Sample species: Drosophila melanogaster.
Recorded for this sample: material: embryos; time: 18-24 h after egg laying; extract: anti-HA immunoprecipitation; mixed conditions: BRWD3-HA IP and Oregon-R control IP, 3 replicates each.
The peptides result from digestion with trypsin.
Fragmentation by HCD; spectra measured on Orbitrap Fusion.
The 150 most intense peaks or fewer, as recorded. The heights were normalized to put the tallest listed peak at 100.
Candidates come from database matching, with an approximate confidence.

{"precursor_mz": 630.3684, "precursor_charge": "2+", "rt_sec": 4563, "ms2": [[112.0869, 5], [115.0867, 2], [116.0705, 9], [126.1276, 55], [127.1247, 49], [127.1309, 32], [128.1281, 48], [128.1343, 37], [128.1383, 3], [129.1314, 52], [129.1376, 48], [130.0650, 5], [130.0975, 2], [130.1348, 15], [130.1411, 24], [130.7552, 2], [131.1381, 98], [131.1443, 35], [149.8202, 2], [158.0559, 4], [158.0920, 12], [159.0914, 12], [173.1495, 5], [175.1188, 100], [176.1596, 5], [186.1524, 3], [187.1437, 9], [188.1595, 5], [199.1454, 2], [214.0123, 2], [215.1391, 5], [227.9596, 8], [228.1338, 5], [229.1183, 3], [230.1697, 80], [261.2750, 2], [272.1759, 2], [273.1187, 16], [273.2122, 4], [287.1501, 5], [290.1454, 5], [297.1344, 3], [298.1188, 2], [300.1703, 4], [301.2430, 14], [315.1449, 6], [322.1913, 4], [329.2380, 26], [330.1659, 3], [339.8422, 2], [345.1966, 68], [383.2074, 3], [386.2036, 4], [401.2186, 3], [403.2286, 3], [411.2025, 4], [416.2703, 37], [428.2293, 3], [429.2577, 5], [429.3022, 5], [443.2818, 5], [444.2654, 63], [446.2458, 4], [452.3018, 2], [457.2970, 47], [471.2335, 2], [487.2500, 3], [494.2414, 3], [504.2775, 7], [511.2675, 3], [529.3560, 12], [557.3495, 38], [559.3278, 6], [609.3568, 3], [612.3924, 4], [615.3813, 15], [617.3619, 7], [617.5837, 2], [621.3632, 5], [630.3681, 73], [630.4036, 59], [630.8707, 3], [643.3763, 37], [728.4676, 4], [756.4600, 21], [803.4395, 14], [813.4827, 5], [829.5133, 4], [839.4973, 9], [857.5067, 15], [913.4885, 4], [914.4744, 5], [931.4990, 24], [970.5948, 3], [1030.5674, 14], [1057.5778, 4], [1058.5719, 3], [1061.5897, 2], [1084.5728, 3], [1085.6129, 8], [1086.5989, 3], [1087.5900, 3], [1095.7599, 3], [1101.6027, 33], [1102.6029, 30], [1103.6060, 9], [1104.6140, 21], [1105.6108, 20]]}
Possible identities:
#1 [TMT6plex]-VQWLTLDR	almost certain, 99%
Molecular formula: C55[13C]4H95N14[15N]O15; Calculated monoisotopic mass: 1258.7237 Da; Precursor error: -1.1 ppm; Backbone bonds with an ion: 7 of 7; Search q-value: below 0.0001; From protein: Protein flightless-1 (fliI, Q24020); Protein positions: 31-38; Protein's organism: Drosophila melanogaster; Observed mass: 1258.722 Da; Residues the ladder does not order: none
Peaks accounted for: 175.1188 y1 | 131.1381 reporter | 230.1697 cleaved tag | 630.3681 p^2 | 126.1276 reporter | 129.1314 reporter | 127.1247 reporter | 129.1376 reporter | 128.1281 reporter | 457.2970 b2 | 128.1343 reporter | 643.3763 b3 | 131.1443 reporter | 127.1309 reporter | 329.2380 b1 | 931.4990 y7 | 130.1411 reporter | 756.4600 b4 | 273.1187 y2-NH3 | 857.5067 b5 | 130.1348 reporter | 615.3813 a3 | 301.2430 a1 | 803.4395 y6 | 159.0914 Imm-W | 158.0920 y1-NH3 | 839.4973 b5-H2O | 187.1437 internal LT-CO | 1085.6129 b7 | 617.3619 y5 | 504.2775 y4 | 315.1449 internal QW | 429.3022 a2 | 290.1454 y2 | 914.4744 y7-NH3 | 112.0869 Imm-R-NH3 | 287.1501 internal QW-CO | 621.3632 p-H2O^2 | 215.1391 internal LT | 300.1703 internal WL | 829.5133 a5 | 913.4885 y7-H2O | 728.4676 a4 | 386.2036 y3-NH3 | 630.8707 p^2 13C | 428.2293 internal QWL | 128.1383 reporter | 383.2074 internal WLT-H2O | 403.2286 y3 | 487.2500 y4-NH3 | 229.1183 internal LD | 970.5948 b6 | 330.1659 internal TLD | 401.2186 internal WLT | 272.1759 internal WL-CO